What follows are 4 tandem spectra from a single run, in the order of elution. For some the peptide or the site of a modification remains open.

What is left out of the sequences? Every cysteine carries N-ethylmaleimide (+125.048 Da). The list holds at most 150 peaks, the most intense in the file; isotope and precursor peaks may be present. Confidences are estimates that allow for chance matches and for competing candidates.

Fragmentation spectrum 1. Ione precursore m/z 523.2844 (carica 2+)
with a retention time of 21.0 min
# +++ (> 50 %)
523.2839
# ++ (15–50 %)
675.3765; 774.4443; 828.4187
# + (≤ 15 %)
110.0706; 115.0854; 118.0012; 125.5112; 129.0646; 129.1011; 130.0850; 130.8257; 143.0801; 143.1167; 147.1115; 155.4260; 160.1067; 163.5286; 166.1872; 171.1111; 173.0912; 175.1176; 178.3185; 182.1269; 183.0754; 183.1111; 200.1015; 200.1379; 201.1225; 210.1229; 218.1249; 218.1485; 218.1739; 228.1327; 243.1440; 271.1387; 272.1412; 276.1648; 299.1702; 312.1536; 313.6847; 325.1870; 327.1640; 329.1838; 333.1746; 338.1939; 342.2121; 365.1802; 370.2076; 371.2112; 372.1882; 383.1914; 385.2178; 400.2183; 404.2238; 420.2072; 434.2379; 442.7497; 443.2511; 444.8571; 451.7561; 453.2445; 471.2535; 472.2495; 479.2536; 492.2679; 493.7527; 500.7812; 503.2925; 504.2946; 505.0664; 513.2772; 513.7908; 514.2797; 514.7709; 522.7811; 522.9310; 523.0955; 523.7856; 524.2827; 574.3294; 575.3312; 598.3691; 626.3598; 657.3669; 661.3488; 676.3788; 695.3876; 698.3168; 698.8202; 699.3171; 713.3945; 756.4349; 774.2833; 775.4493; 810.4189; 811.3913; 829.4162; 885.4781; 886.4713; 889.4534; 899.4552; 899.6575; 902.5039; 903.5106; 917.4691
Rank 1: RIDQLSDAK [98%]
Monoisotopic mass: 1044.5564 Da
Precursor error: -2.0 ppm
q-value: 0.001
Protein: BY PROTMAP: gi|472584707|gb|EMS22293.1| Zn(2)-C7 fungal-type transcription factor [Rhodosporidium toruloides NP11] (FGENESH: predicted gene_5.451, A0A0K3CEU7)
Order not shown by the fragments: I2-D3
Ions assigned:
129.10  y1-H2O
130.09  y1-NH3
147.11  y1
200.14  y2-H2O
201.12  y2-NH3
218.15  y2
313.68  b5++
333.17  y3
385.22  b3
420.21  y4
513.28  b4
514.28  precursor-H2O++
514.77  precursor-NH3++
523.28  precursor++
523.79  precursor++ iso1
524.28  precursor++ iso2
598.37  a5
626.36  b5
661.35  y6
695.39  b6-H2O
713.39  b6
810.42  b7-H2O
811.39  b7-NH3
828.42  b7
829.42  b7 iso1
889.45  y8
899.46  b8

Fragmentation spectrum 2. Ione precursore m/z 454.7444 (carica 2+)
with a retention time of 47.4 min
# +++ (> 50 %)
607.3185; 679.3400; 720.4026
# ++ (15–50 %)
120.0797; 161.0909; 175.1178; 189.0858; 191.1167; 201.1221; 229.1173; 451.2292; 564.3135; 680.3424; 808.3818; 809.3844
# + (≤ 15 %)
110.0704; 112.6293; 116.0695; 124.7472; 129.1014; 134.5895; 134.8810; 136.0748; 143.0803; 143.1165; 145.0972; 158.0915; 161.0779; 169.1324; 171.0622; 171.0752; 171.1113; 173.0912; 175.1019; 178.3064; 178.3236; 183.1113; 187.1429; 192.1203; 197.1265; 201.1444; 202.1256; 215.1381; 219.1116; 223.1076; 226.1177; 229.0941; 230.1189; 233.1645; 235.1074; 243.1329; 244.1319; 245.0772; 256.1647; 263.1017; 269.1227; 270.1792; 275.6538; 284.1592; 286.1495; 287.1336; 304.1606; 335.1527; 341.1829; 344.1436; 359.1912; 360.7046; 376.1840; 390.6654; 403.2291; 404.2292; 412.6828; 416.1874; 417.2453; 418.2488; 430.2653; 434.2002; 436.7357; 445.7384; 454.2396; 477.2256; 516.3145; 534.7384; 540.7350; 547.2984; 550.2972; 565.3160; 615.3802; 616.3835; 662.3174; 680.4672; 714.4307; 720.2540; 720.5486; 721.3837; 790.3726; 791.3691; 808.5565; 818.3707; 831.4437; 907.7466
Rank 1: STLGVFER [95%]
Monoisotopic mass: 907.4763 Da
Precursor error: -2.3 ppm
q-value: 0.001
Order not shown by the fragments: S1-T2
Ions assigned:
120.08  F immonium
143.12  internal LG-CO
158.09  y1-NH3
161.09  a2
171.08  b2-H2O
171.11  internal LG
175.12  y1
187.14  internal TL-CO
189.09  b2
197.13  internal TL-H2O
215.14  internal TL
270.18  internal LGV
275.65  y4++
284.16  b3-H2O
286.15  y2-H2O
287.13  y2-NH3
304.16  y2
341.18  b4-H2O
359.19  b4
360.70  y6++
376.18  internal VFE
417.25  internal LGVF
418.25  internal LGVF iso1
434.20  y3-NH3
445.74  precursor-H2O++
451.23  y3
550.30  y4
607.32  y5
720.40  y6

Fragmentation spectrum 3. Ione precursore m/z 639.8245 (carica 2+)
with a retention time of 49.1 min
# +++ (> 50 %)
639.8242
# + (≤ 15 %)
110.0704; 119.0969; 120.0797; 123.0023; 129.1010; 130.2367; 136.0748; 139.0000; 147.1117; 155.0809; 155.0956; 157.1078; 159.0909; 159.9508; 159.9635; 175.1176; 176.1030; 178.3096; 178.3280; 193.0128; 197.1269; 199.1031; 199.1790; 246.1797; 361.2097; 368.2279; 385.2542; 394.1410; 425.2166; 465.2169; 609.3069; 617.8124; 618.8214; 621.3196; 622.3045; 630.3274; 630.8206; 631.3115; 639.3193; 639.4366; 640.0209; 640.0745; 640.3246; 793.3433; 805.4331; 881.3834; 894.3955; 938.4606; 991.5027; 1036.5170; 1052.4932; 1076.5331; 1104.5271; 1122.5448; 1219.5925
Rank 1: RMWSTMTPLR [95%]
Monoisotopic mass: 1277.6373 Da
Precursor error: -2.2 ppm
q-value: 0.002
Order not shown by the fragments: S4-M6, P8-L9
Ions assigned:
157.11  y1-H2O
159.09  W immonium
175.12  y1
368.23  y3-NH3
385.25  y3
630.82  precursor-H2O++
631.31  precursor-NH3++
639.82  precursor++
640.32  precursor++ iso1
793.34  b6
805.43  y7
894.40  b7
991.50  y8
1076.53  a9
1104.53  b9
1122.54  y9

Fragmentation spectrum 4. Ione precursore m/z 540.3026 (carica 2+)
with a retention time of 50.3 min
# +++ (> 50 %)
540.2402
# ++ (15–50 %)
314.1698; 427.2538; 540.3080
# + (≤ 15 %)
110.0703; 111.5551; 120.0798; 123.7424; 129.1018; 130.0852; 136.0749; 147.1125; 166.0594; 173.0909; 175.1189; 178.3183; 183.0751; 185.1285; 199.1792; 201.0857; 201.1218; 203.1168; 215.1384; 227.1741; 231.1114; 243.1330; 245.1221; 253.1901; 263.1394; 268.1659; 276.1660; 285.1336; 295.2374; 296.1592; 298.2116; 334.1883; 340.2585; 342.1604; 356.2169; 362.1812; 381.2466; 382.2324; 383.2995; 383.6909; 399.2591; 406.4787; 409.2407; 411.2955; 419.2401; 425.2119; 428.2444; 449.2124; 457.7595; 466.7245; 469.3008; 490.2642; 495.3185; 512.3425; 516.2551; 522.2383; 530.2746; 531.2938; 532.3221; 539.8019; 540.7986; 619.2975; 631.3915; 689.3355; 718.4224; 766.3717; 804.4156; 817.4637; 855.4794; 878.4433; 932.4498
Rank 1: unassigned

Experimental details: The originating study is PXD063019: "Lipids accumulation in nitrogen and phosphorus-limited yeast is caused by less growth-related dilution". Organisms in this study: Yarrowia lipolytica and Rhodotorula toruloides. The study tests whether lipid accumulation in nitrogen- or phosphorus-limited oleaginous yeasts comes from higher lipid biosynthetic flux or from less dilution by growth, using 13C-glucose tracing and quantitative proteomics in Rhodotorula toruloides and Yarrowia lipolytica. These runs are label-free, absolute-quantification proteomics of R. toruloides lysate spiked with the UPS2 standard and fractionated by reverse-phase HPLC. Recorded for this sample: strain: IFO0880; material: cells; method: label-free data-dependent acquisition, Orbitrap Fusion Lumos. The protease used was trypsin. Fragmentation mode: HCD.